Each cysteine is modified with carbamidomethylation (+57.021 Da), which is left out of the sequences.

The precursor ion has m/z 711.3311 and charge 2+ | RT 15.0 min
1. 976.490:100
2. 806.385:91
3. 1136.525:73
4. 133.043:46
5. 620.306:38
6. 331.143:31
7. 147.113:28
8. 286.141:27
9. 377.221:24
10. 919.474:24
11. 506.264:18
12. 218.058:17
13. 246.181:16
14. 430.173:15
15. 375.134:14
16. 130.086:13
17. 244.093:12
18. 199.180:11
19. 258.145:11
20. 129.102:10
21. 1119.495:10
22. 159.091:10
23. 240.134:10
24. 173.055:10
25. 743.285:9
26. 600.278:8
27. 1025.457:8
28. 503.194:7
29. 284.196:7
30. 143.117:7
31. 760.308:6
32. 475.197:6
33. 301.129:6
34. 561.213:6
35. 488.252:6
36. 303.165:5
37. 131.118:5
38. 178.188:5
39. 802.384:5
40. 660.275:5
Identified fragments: y1+ = 147.11; y2+ = 246.18; y3+ = 377.22; y4+ = 506.26; y5+ = 620.31; y6+ = 806.39; y7+ = 919.47; y8+ = 976.49; y9+ = 1136.53; b2+ = 173.06; b3+ = 286.14; b5+ = 503.19; y1-H2O+ = 129.10; y1-NH3+ = 130.09; y4-H2O+ = 488.25; y9-NH3+ = 1119.50; a3+ = 258.15; a5+ = 475.20; int. CG = 218.06; int. NE = 244.09; int. WN = 301.13; int. GLC = 331.14; int. NEM = 375.13; int. WNE = 430.17; int. WNEM = 561.21; imm. C(cam) = 133.04; imm. W = 159.09
Sequence: DGLCGLWNEMVK (99%)
Formula: C61H96N16O19S2
Monoisotopic mass: 1420.6479 Da
Error: -0.2 ppm
Matched intensity: 88%
Backbone bonds with an ion: 10 of 11
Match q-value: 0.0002
Observed mass: 1420.648 Da
Order not fixed by the main ion series: D1-G2

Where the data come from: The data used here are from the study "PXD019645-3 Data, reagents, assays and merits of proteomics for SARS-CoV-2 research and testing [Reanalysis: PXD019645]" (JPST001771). Experimental condition: material: cells. Enzyme used for proteolysis: trypsin. Run on Orbitrap Fusion Lumos.